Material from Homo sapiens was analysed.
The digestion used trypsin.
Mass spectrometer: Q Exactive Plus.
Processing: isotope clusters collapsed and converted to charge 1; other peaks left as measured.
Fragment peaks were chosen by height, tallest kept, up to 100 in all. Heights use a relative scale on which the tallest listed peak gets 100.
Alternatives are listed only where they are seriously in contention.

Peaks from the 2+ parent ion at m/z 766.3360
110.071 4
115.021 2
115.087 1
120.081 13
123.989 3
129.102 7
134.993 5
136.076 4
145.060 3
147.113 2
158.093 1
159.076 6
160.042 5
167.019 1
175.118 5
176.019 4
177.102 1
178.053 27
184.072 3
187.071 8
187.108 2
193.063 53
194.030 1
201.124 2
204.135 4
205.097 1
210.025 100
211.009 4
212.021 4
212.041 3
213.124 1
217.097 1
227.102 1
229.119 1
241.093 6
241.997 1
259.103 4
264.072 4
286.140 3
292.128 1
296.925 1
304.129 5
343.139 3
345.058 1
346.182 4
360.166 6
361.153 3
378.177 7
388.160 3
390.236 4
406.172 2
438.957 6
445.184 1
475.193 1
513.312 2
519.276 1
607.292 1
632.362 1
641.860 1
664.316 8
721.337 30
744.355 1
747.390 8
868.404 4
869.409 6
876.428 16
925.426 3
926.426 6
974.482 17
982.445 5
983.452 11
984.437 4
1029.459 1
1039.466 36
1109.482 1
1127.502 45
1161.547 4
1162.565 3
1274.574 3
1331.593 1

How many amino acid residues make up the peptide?
Length: 19 residues.

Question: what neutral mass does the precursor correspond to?
Take the m/z, subtract 1.00728, multiply what remains by 2, and you get 1530.657 Da.

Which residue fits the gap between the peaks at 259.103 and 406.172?
gap=147.069; residue=phenylalanine (F); residue mass=147.068

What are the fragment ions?
120.081 = imm(F), 158.093 = y1-NH3+, 175.118 = y1+, 184.072 = b3-H2O+, 241.093 = b4-H2O+, 259.103 = b4+, 292.128 = internal SGF, 346.182 = y4+, 378.177 = a5+, 388.160 = b5-H2O+, 406.172 = b5+, 475.193 = b6-H2O+, 607.292 = y7+, 664.316 = y8+, 721.337 = y9+, 868.404 = y10+, 925.426 = y11+, 982.445 = y12+, 1039.466 = y13+, 1109.482 = y14-NH3+

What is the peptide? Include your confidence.
GGSGFSGGGFGGGGFGGGR
Probability correct: 99%

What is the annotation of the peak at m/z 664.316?
m/z 664.316 represents y8+, namely the last 8 residues (GGGFGGGR), charge 1+.

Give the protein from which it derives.
Keratin, type II cytoskeletal 2 epidermal (KRT2, P35908), residues 104 to 122.